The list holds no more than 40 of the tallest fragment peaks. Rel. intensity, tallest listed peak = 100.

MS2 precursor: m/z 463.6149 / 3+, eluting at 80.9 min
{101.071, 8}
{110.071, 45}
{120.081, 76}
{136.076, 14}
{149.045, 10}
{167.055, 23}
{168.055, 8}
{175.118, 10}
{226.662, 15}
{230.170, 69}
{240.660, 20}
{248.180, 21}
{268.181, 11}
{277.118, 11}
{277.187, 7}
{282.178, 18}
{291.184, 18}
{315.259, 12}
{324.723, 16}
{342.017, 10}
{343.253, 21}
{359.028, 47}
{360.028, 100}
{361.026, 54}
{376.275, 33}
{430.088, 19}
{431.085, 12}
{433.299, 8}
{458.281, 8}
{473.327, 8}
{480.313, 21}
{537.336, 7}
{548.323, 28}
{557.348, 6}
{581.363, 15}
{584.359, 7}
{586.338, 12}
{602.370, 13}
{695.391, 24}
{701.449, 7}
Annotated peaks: 376.28 -> y1 +K[+229.1629], 548.32 -> y3 +GD, 695.39 -> y4 +F, 343.25 -> b1 +[+229.1629]-L, 480.31 -> b2 +H, 240.66 -> b2++, 581.36 -> b3 +T, 291.18 -> b3++, 282.18 -> b3-H2O++, 315.26 -> a1, 110.07 -> H immonium, 120.08 -> F immonium, 230.17 -> tag ion
Hits:
1. [+229.1629]-LHTLFGDK[+229.1629], 98%
Formula: C59[13C]8H107N13[15N]2O16
Bonds covered: 6 of 7
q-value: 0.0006
Termini: one end was not made by the enzyme

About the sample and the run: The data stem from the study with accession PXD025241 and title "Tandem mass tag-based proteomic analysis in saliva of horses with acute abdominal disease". The sample was sourced from Equus caballus. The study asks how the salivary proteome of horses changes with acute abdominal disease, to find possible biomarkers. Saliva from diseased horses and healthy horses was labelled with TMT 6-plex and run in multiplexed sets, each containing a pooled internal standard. Recorded for this sample: material: saliva; mixed conditions: acute abdominal disease and healthy horses with pooled internal standard. Digestion enzyme: trypsin. The peptides were measured on Q Exactive Plus.